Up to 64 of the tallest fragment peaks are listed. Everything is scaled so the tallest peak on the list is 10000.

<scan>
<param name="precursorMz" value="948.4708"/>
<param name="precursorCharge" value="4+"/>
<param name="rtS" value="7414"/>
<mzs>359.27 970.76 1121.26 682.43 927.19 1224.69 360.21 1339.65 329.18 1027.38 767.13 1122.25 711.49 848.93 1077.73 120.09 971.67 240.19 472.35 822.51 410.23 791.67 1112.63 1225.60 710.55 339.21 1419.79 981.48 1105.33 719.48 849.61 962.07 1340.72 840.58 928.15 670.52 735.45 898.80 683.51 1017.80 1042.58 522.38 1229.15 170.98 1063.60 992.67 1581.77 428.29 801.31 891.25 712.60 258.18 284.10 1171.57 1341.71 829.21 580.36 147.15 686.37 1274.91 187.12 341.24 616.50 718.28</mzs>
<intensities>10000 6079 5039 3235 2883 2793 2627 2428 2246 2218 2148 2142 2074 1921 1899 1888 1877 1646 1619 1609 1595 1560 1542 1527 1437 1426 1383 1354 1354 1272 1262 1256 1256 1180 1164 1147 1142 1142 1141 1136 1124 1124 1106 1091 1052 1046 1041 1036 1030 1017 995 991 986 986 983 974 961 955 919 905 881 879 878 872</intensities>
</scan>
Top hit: VASVASTLETTFETISTLSGVDLEN(+0.98)GTC(+57.02)SHPLIPDK
Est. probability: 90%
Elemental formula: C163H264N40O61S
Precursor error: +0.9 ppm
Intensity explained: 59%
Bonds covered: 15 of 35
Species: Homo sapiens
Precursor neutral mass: 3789.854 Da
Residues whose order the peaks leave open: V1-S3, V4-A5, S6-T7, L8-I15, S19-V21, L23-E24, G26-H30, P31-L32, P34-D35
Fragment annotation: immonium F = 120.09 | y1 = 147.15 | b3-H2O = 240.19 | b3 = 258.18 | b4-H2O = 339.21 | y3-H2O = 341.24 | y3 = 359.27 | y3 isotope = 360.21 | b5-H2O or y7++ = 410.23 | b5 = 428.29 | y4 = 472.35 | b7 = 616.50 | y12++ = 670.52 | y6 = 682.43 | y6 isotope = 683.51 | b8-H2O = 711.49 | b8-H2O isotope = 712.60 | y14++ = 791.67 | y15++ = 848.93 | y18++ = 970.76 | y19++ = 1027.38 | b11-H2O = 1042.58 | y20++ = 1077.73 | y21++ = 1121.26 | y11 = 1224.69 | y11 isotope = 1225.60 | y12 = 1339.65 | y12 isotope = 1340.72 | b14-H2O = 1419.79 | y14 = 1581.77

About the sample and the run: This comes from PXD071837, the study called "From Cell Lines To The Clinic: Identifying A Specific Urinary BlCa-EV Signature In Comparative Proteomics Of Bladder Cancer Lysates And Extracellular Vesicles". The sample was prepared from Homo sapiens. The digestion used trypsin. Fragmentation: HCD; instrument: Orbitrap Eclipse. Low-resolution MS/MS; allow 0.5 m/z on fragment masses.